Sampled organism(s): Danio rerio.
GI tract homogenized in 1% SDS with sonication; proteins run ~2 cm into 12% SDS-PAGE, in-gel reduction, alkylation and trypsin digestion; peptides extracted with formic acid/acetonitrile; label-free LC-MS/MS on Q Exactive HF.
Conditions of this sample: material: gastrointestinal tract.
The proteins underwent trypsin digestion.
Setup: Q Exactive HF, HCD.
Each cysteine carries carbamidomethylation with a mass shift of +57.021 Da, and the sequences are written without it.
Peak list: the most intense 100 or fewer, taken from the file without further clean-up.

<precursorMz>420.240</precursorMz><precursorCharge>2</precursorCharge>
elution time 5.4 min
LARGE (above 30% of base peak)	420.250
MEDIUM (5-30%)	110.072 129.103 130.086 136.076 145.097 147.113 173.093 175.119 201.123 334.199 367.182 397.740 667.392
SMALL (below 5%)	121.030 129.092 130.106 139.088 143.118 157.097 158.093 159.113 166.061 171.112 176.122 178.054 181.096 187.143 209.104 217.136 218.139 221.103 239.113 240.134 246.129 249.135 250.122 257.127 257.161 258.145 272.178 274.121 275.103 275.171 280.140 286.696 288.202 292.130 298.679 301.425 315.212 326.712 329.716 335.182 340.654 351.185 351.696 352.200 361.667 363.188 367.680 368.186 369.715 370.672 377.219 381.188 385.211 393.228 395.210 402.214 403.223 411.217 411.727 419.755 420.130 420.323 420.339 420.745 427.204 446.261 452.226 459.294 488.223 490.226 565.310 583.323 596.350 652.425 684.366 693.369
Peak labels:
ion	m/z
y1-H2O	129.103
y1	147.113
a2	145.097
y1-NH3	130.086
b2	173.093
y6	667.392
H immonium	110.072
y6²⁺	334.199
y5²⁺	298.679
y5	596.350
b5	452.226
y4	459.294
internal AAH	280.140
y7²⁺	369.715
y2-H2O	257.161
b6	565.310
y1-H2O 13C	130.106
y2-NH3	258.145
internal AHAI	393.228
precursor-NH3²⁺	411.727
b7	693.369
y2	275.171
b4	381.188
Putative peptide: TAAHAIQK (confident)
Mods: none
Share of listed intensity explained: 32%
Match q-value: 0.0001
Protein match: AP-3 complex subunit beta-1 isoform X1 (ap3b1a, A0AC58ICB1)
Location: 182-189
Precursor neutral mass: 838.465 Da
Order not fixed by the main ion series: none